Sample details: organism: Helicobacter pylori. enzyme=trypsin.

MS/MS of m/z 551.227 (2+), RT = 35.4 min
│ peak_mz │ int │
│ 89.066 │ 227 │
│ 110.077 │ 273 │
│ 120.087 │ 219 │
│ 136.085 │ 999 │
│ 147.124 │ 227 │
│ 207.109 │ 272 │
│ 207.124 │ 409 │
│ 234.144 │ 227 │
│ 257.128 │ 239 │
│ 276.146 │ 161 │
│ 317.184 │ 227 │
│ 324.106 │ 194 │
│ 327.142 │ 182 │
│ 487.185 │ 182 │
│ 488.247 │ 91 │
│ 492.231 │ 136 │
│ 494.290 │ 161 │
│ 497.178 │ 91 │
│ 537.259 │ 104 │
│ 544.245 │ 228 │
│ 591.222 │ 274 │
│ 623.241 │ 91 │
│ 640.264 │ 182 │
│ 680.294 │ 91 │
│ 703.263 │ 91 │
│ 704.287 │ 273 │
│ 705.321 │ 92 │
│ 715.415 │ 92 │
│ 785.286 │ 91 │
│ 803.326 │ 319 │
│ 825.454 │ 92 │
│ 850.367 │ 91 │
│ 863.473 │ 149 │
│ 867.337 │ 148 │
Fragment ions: 207.109 = a2 | 234.144 = y2 | 317.184 = y3-CH4SO | 544.245 = y4 | 703.263 = b5-H2O | 704.287 = y5 | 867.337 = y6
Proposed sequence: AYYC[Carbamidomethyl]YM[Oxidation]SK
Confidence: 99%
Elemental formula: C49H68N10O15S2
Calculated mass: 1100.4307 Da
Matched intensity: 21%
Cleavages seen: 4 of 7
Protein match: Glutamate--tRNA ligase 1 (gltX1, P96551)
Order taken from the database: A1-Y2, Y5-M6, S7-K8